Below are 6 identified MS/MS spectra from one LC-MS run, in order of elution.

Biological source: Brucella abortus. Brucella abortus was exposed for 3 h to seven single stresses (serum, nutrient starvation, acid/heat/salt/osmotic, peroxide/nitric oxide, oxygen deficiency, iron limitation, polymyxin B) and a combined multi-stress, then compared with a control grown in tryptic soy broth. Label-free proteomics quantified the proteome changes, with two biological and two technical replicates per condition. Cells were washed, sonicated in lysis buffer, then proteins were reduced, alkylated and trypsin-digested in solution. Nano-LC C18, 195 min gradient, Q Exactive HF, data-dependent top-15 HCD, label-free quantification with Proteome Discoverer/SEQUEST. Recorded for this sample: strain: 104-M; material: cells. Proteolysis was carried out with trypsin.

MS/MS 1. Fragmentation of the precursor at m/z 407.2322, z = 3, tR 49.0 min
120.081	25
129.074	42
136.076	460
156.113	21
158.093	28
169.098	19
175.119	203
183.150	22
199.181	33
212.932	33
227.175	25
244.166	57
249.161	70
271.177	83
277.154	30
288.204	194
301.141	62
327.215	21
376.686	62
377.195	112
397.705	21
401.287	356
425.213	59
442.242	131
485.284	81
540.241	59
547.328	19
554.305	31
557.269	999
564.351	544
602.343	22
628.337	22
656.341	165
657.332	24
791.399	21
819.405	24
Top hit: RGIDDVYLLR, near certain
Mods: none; Bond coverage: 7 of 9; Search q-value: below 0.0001; Precursor neutral mass: 1218.675 Da; Stretches of unproven order: R1-I3
Explained peaks: immonium Y (136.076) | y1-NH3 (158.093) | y1 (175.119) | internal LL-CO (199.181) | internal LL (227.175) | internal YL-CO (249.161) | y2-NH3 (271.177) | internal YL (277.154) | y2 (288.204) | b3 (327.215) | y3 (401.287) | b4-NH3 (425.213) | b4 (442.242) | b5-NH3 (540.241) | y4-NH3 (547.328) | b5 (557.269) | y4 (564.351) | b6 (656.341) | b7 (819.405)

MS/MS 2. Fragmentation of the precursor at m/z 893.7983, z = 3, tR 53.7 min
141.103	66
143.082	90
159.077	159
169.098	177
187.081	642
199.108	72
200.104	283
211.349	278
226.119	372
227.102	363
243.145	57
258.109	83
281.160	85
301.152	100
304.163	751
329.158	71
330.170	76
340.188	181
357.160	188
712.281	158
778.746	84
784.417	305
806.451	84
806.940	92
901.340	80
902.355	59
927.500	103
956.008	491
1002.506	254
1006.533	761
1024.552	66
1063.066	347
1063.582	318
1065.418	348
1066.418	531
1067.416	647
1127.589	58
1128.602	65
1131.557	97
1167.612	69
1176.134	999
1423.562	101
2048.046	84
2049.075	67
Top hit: AAGEPELTGNQLVLNVTAQRPTDER, very likely
Mods: none; Bond coverage: 10 of 24; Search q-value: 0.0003; Precursor neutral mass: 2678.373 Da; Stretches of unproven order: N10-Q11, L12-D23, E24-R25
Explained peaks: b2 (143.082) | b3 (200.104) | internal AGE (258.109) | internal TAQ (301.152) | y2 (304.163) | internal PEL (340.188) | y14^2+ (806.451) | y16^2+ (927.500) | y17^2+ (956.008) | y18^2+ (1006.533) | y19^2+ (1063.066) | y20^2+ (1127.589) | y21-NH3^2+ (1167.612) | y21^2+ (1176.134)

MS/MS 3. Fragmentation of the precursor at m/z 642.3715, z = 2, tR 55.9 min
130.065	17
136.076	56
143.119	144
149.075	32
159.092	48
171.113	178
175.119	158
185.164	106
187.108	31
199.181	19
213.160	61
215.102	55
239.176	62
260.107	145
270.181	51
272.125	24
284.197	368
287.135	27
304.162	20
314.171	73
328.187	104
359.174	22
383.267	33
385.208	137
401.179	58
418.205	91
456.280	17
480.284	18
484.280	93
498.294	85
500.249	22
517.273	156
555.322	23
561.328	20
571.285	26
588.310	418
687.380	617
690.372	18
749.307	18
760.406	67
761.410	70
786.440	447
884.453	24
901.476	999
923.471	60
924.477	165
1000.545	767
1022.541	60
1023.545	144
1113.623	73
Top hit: GLIVDVVAVNER, near certain
Mods: none; Bond coverage: 10 of 11; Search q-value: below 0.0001; Precursor neutral mass: 1282.728 Da; Stretches of unproven order: G1-L2
Explained peaks: a2 (143.119) | b2 (171.113) | y1 (175.119) | internal IV-CO (185.164) | internal VD-CO (187.108) | internal IV (213.160) | internal VD (215.102) | internal VVA (270.181) | b3 (284.197) | y2-NH3 (287.135) | y2 (304.162) | internal VDV (314.171) | internal IVD (328.187) | b4 (383.267) | internal DVVA (385.208) | y3-NH3 (401.179) | y3 (418.205) | b5-H2O (480.284) | b5 (498.294) | y4-NH3 (500.249) | y4 (517.273) | y5-NH3 (571.285) | y5 (588.310) | y6 (687.380) | y8-NH3 (884.453) | y8 (901.476) | y9 (1000.545) | y10 (1113.623)

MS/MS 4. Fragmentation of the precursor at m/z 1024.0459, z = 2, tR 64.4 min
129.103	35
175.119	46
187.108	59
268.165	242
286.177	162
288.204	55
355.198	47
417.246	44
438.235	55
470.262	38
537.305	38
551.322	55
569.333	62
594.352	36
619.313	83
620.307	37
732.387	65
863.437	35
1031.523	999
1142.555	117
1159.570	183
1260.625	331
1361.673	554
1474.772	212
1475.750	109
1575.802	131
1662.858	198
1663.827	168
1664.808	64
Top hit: VSVVSTLTTQPAMISDELR, near certain
Mods: none; Bond coverage: 15 of 18; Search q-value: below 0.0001; Precursor neutral mass: 2046.077 Da; Stretches of unproven order: V1-S2, P11-A12, S15-D16
Explained peaks: y1 (175.119) | b2 (187.108) | b3-H2O (268.165) | b3 (286.177) | y2 (288.204) | y3 (417.246) | y5 (619.313) | y6 (732.387) | y7 (863.437) | y9 (1031.523) | y10-NH3 (1142.555) | y10 (1159.570) | y11 (1260.625) | y12 (1361.673) | y13 (1474.772) | y14 (1575.802) | y15 (1662.858)

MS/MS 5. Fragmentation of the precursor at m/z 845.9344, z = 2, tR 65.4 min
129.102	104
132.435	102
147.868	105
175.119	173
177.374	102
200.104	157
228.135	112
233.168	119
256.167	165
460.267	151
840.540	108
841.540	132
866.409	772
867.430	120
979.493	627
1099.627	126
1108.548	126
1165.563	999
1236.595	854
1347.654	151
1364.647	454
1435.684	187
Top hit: VGVAQAGELGSFDVWR, near certain
Mods: none; Bond coverage: 9 of 15; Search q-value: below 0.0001; Precursor neutral mass: 1689.854 Da; Stretches of unproven order: V1-V3, G10-D13, V14-W15
Explained peaks: a2 (129.102) | y1 (175.119) | internal AQ (200.104) | internal GVA (228.135) | b3 (256.167) | y3 (460.267) | y7 (866.409) | y8 (979.493) | y9 (1108.548) | y10 (1165.563) | y11 (1236.595) | y12-NH3 (1347.654) | y12 (1364.647) | y13 (1435.684)

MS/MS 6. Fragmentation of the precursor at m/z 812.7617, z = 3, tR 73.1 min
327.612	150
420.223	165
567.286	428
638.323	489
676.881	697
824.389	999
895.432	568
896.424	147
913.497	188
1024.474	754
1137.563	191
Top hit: LTQLSISSTPASLIEAGEAFGTSR, very likely
Mods: none; Bond coverage: 7 of 23; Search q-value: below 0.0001; Precursor neutral mass: 2435.263 Da; Stretches of unproven order: L1-L13, G17-E18, G21-R24
Explained peaks: y4 (420.223) | y5 (567.286) | y6 (638.323) | y8 (824.389) | y9 (895.432) | b9-H2O (913.497) | y10 (1024.474) | y11 (1137.563)